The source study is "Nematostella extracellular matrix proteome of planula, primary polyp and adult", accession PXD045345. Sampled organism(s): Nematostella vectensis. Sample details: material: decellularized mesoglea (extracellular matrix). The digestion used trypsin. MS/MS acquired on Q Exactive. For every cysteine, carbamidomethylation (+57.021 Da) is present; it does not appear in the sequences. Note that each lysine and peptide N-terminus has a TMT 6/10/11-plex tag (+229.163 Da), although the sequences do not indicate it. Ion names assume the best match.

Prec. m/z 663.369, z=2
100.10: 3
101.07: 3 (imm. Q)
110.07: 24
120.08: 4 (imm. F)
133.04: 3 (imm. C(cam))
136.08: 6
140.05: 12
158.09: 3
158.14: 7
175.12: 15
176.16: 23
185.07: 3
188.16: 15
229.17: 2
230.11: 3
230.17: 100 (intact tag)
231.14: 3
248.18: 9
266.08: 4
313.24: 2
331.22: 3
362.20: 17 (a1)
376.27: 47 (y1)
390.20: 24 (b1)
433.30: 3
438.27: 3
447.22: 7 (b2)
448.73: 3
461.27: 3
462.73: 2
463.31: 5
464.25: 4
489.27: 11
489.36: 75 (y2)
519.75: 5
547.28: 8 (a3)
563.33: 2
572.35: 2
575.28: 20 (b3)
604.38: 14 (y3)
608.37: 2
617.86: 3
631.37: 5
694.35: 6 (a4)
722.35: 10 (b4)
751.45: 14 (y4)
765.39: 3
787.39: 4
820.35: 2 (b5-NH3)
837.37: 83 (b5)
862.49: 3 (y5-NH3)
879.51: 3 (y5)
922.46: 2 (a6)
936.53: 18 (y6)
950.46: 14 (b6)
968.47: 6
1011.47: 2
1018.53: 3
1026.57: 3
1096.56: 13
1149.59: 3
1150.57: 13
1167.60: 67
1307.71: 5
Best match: CGQFDIK - high, 99%
Modified residues: only the fixed ones
Calculated monoisotopic mass: 1324.7215 Da
Explained intensity: 61%
Source protein: AAA+ ATPase domain-containing protein (NEMVEDRAFT_v1g159788, A7RKK0)
Protein positions: 1207-1213
Residues the ladder does not order: none